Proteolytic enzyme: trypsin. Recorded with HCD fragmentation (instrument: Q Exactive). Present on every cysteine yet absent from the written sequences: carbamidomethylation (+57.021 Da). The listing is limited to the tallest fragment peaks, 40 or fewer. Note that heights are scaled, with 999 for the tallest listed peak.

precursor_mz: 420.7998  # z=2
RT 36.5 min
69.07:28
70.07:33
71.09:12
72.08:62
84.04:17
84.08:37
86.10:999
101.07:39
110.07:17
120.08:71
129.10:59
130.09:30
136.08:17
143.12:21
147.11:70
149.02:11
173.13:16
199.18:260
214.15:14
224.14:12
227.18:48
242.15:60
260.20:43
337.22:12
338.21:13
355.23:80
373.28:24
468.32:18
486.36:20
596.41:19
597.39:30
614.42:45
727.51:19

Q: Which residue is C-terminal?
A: K, that is, lysine.

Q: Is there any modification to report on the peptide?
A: No modification to report.

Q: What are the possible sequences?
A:
1. IIQLLLK, probability 95%

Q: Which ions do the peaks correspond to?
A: 147.11 is y1+ +K, 260.20 is y2+ +L, 373.28 is y3+ +L, 486.36 is y4+ +L, 614.42 is y5+ +Q, 727.51 is y6+ +I, 227.18 is b2+ +II, 355.23 is b3+ +Q, 468.32 is b4+ +L, 129.10 is y1-H2O+, 130.09 is y1-NH3+, 597.39 is y5-NH3+, 337.22 is b3-H2O+, 338.21 is b3-NH3+, 199.18 is a2+, 214.15 is IQ-CO internal, 242.15 is IQ internal, 84.04 is Q-NH3 immonium, 84.08 is K-NH3 immonium, 86.10 is L/I immonium, 101.07 is Q immonium

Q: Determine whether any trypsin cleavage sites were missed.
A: Count: 0.

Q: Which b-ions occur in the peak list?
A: b2, b3 and b4.

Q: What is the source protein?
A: Flagellar motor switch protein FliM (fliM, B6EJD1), residues 152 to 158; it is shared, with other genes numbering 1.

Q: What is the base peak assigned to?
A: The peak at m/z 86.10 comes from L/I immonium, that is, the immonium ion of leucine or isoleucine.